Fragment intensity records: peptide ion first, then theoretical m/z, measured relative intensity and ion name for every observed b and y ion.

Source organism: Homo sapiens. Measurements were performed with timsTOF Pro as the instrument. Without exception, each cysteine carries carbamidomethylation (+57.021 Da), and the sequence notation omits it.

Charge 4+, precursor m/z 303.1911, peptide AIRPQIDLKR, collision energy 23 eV
pic 208.653 / 0.52 (y3++)
pic 303.214 / 0.83 (y2)
pic 341.230 / 0.40 (b3)
pic 416.298 / 0.43 (y3)
pic 531.325 / 1.00 (y4)
pic 566.341 / 0.55 (b5)
pic 644.409 / 0.33 (y5)
pic 679.425 / 0.40 (b6)
pic 772.468 / 0.20 (y6)

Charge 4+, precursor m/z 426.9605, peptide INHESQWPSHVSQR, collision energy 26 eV
pic 365.193 / 0.43 (b3)
pic 390.210 / 0.63 (y3)
pic 405.714 / 0.64 (y7++)
pic 489.278 / 0.76 (y4)
pic 494.236 / 0.79 (b4)
pic 581.268 / 0.41 (b5)
pic 626.337 / 0.33 (y5)
pic 709.326 / 0.54 (b6)
pic 713.369 / 1.00 (y6)
pic 810.422 / 0.71 (y7)

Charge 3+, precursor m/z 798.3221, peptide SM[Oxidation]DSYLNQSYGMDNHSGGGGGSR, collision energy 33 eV
pic 350.102 / 0.36 (b3)
pic 376.194 / 0.47 (y4)
pic 386.178 / 0.33 (y9++)
pic 433.215 / 0.45 (y5)
pic 437.134 / 0.56 (b4)
pic 443.200 / 0.37 (y10++)
pic 490.237 / 0.29 (y6)
pic 500.713 / 0.57 (y11++)
pic 547.258 / 0.34 (y7)
pic 594.744 / 0.56 (y13++)
pic 600.197 / 0.58 (b5)
pic 634.290 / 0.41 (y8)
pic 676.276 / 0.32 (y14++)
pic 713.281 / 0.37 (b6)
pic 719.792 / 0.49 (y15++)
pic 771.349 / 0.19 (y9)
pic 783.821 / 0.26 (y16++)
pic 827.324 / 0.23 (b7)
pic 840.843 / 0.70 (y17++)
pic 885.392 / 0.12 (y10)
pic 897.385 / 1.00 (y18++)
pic 955.383 / 0.25 (b8)
pic 978.916 / 0.50 (y19++)
pic 1009.386 / 0.28 (b19++)
pic 1022.432 / 0.55 (y20++)
pic 1079.946 / 0.47 (y21++)
pic 1188.481 / 0.27 (y13)

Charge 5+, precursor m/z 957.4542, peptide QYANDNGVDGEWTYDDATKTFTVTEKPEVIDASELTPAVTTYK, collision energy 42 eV
pic 292.129 / 0.39 (b2)
pic 363.166 / 0.61 (b3)
pic 390.219 / 0.92 (y7++)
pic 411.224 / 0.46 (y3)
pic 440.742 / 0.54 (y8++)
pic 512.271 / 0.76 (y4)
pic 592.236 / 0.58 (b5)
pic 611.340 / 0.42 (y5)
pic 682.377 / 0.55 (y6)
pic 706.279 / 0.37 (b6)
pic 779.430 / 0.80 (y7)
pic 862.369 / 0.31 (b8)
pic 880.477 / 1.00 (y8)
pic 977.396 / 0.44 (b9)
pic 993.562 / 0.51 (y9)
pic 1122.604 / 0.35 (y10)
pic 1122.969 / 0.63 (b20++)
pic 1163.460 / 0.17 (b11)
pic 1247.027 / 0.06 (b22++)

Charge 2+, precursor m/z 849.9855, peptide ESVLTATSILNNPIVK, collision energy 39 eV
pic 217.082 / 0.47 (b2)
pic 246.181 / 0.55 (y2)
pic 316.150 / 0.45 (b3)
pic 429.234 / 0.67 (b4)
pic 456.318 / 0.35 (y4)
pic 530.282 / 0.60 (b5)
pic 570.361 / 0.53 (y5)
pic 601.319 / 0.58 (b6)
pic 684.404 / 1.00 (y6)
pic 702.367 / 0.41 (b7)
pic 789.399 / 0.44 (b8)
pic 797.488 / 0.94 (y7)
pic 902.483 / 0.39 (b9)
pic 910.572 / 0.22 (y8)
pic 997.604 / 0.58 (y9)
pic 1098.652 / 0.15 (y10)
pic 1169.689 / 0.93 (y11)
pic 1270.737 / 0.19 (y12)
pic 1383.821 / 0.19 (y13)

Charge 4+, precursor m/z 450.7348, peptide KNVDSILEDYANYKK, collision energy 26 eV
pic 275.208 / 0.92 (y2)
pic 342.214 / 0.86 (b3)
pic 438.271 / 0.20 (y3)
pic 544.273 / 1.00 (b5)
pic 552.314 / 0.63 (y4)
pic 589.290 / 0.70 (b10++)
pic 623.351 / 0.80 (y5)
pic 657.357 / 0.40 (b6)
pic 770.441 / 0.50 (b7)
pic 786.414 / 0.34 (y6)
pic 901.441 / 0.68 (y7)

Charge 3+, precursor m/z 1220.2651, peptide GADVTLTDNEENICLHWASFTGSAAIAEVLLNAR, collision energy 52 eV
pic 244.093 / 1.00 (b3)
pic 343.161 / 0.55 (b4)
pic 444.209 / 0.67 (b5)
pic 586.367 / 0.66 (y5)
pic 658.341 / 0.73 (b7)
pic 773.368 / 0.42 (b8)
pic 810.441 / 0.44 (y16++)
pic 814.478 / 0.44 (y7)
pic 885.515 / 0.15 (y8)
pic 998.599 / 0.62 (y9)
pic 1020.460 / 0.71 (b18++)
pic 1069.636 / 0.42 (y10)
pic 1144.086 / 0.86 (y21++)
pic 1145.496 / 0.49 (b11)
pic 1284.727 / 0.26 (y13)
pic 1501.227 / 0.74 (y27++)